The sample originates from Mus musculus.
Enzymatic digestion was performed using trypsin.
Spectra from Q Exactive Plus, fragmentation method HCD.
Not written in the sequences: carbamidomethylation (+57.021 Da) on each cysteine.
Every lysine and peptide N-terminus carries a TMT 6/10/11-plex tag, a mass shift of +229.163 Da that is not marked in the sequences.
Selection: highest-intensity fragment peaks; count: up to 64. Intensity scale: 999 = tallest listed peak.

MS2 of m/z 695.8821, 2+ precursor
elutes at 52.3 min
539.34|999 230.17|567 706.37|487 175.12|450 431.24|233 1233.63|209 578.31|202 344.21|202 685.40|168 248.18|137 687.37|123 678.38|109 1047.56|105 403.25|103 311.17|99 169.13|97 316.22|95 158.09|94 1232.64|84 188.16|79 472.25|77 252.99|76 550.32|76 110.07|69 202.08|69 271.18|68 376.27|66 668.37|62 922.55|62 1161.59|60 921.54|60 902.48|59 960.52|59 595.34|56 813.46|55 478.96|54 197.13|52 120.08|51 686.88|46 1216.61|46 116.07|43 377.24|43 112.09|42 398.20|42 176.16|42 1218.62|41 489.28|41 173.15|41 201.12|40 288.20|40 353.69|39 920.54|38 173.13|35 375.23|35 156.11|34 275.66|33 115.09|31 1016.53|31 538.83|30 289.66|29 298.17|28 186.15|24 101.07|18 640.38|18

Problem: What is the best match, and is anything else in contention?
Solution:
#1 NSFQPVNSLR - 99%

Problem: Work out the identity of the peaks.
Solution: 175.12 (y1); 288.20 (y2); 375.23 (y3); 489.28 (y4); 685.40 (y6); 813.46 (y7); 960.52 (y8); 1047.56 (y9); 344.21 (b1); 431.24 (b2); 578.31 (b3); 706.37 (b4); 902.48 (b6); 1016.53 (b7); 158.09 (y1-NH3); 271.18 (y2-NH3); 472.25 (y4-NH3); 668.37 (y6-NH3); 316.22 (a1); 403.25 (a2); 550.32 (a3); 678.38 (a4); 686.88 (precursor-H2O^2+); 687.37 (precursor-NH3^2+); 169.13 (int(PV-CO)); 173.13 (int(SL-CO)); 197.13 (int(PV)); 201.12 (int(SL)); 202.08 (int(NS)); 311.17 (int(PVN)); 398.20 (int(PVNS)); 101.07 (Imm-Q); 112.09 (Imm-R-NH3); 120.08 (Imm-F); 230.17 (intact tag)

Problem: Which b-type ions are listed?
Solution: b1, b2, b3, b4, b6 and b7.

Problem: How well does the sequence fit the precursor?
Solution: Theoretical m/z 695.8857; mass error -5.1 ppm.

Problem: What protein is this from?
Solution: RNA-binding protein 5 (Rbm5, Q91YE7), residues 560 to 569.

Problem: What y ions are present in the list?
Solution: y1, y2, y3, y4, y6, y7, y8 and y9.